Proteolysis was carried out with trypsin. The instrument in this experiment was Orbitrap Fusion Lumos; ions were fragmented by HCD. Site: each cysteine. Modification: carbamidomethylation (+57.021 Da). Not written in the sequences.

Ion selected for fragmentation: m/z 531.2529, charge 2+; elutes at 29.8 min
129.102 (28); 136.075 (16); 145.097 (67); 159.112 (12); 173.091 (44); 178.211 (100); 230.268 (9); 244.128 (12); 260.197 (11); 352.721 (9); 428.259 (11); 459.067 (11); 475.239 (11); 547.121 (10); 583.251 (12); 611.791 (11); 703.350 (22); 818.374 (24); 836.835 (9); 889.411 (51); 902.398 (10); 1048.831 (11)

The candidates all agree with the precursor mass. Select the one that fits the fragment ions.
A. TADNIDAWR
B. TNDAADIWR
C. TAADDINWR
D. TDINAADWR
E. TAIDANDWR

Pick C, TAADDINWR. For the b and y ions, the match counts are 2 for A, 0 for B, 6 for C, 0 for D and 2 for E.

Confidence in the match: near certain
Interpreted peaks:
145.097: a2
889.411: y7
173.091: b2
818.374: y6
703.350: y5
244.128: b3
475.239: y3